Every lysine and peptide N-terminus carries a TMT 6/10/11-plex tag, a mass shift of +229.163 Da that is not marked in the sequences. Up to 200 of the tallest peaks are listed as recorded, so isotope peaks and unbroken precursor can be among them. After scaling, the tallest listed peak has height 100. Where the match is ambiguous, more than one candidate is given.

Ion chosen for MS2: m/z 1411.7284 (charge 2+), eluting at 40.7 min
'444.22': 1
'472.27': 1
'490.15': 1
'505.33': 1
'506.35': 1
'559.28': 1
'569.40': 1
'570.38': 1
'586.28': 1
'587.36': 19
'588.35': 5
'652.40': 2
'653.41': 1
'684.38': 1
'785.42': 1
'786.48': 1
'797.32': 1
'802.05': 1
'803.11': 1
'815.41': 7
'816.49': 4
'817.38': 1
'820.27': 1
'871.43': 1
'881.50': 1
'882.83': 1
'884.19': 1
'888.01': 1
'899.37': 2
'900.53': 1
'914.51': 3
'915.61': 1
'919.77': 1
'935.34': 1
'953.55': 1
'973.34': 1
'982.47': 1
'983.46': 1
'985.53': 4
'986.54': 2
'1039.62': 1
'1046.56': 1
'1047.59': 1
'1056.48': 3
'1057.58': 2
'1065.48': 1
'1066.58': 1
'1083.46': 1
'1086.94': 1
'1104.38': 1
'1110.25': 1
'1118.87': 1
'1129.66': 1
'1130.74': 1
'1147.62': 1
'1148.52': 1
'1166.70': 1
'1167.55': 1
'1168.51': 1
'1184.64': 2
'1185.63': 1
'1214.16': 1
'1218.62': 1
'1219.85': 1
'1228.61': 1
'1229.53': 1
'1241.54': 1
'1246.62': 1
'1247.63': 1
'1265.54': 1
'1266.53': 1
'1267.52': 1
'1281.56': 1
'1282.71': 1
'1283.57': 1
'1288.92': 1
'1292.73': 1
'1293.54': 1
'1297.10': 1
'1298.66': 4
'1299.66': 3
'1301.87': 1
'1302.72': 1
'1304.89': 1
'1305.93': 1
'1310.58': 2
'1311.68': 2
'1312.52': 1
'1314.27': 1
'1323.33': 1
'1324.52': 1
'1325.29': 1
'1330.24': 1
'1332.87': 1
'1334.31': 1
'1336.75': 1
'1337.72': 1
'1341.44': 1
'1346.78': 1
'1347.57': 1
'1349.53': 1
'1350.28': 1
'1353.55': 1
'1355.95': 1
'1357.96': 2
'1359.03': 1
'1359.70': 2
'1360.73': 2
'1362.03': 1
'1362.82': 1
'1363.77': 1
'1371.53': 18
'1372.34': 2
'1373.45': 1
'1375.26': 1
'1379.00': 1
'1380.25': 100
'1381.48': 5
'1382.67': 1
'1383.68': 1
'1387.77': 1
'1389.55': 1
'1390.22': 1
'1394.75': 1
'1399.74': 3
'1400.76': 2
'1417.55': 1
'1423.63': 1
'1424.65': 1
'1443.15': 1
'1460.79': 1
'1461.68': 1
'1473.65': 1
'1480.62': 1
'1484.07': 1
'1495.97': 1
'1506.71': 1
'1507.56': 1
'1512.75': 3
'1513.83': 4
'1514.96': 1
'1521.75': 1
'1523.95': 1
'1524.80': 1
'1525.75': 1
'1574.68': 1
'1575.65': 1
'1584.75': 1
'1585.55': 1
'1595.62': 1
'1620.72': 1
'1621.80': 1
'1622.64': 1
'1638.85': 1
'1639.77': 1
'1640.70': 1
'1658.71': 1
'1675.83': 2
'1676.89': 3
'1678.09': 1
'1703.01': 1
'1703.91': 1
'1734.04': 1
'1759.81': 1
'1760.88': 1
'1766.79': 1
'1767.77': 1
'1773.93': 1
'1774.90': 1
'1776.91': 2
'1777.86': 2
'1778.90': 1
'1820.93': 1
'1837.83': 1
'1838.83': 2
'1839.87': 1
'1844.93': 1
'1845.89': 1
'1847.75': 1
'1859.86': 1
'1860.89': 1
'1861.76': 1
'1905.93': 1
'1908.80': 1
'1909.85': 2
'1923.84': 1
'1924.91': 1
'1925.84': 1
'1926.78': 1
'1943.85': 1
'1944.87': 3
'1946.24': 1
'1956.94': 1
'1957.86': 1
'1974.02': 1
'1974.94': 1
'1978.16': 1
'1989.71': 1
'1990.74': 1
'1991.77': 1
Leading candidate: ELDPTNM(ox)TYITNQAAVYFEK
Probability correct: 99%
Modified residues: oxidation on M7
Formula: C121[13C]8H198N26[15N]2O40S
Calculated mass: 2821.4250 Da
Bond coverage: 9 of 19
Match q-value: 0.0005
Neutral mass: 2821.442 Da
Order taken from the database: E1-D3, P4-Y9, N12-Q13, F18-K20
Matched peaks: 587.36: b(3), 815.41: y(4), 588.35: b(3) 13C, 816.49: y(4) 13C, 985.53: y(6), 1298.66: y(9), 1512.75: y(11), 914.51: y(5), 1399.74: y(10), 1299.66: y(9) 13C, 1056.48: y(7), 1310.58: b(9), 652.40: y(3), 1400.76: y(10) 13C, 986.54: y(6) 13C, 1311.68: b(9) 13C, 1057.58: y(7) 13C, 915.61: y(5) 13C, 653.41: y(3) 13C

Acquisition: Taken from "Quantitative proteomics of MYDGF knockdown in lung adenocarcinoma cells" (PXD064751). The sample was taken from Homo sapiens. The study examines which biological processes MYDGF regulates in lung cells, following its identification as a candidate regulator in EGFR wild-type lung adenocarcinoma. Cells from a normal lung fibroblast line, an EGFR wild-type and an EGFR-mutant adenocarcinoma line were treated with control or MYDGF siRNA and compared by TMT 6-plex proteomics. All six runs are strong cation exchange fractions of one pooled TMT mix. Cleavage enzyme: trypsin. Spectra were acquired by CID fragmentation; the instrument was Orbitrap Fusion Lumos. Fragment m/z values are accurate only to about 0.5.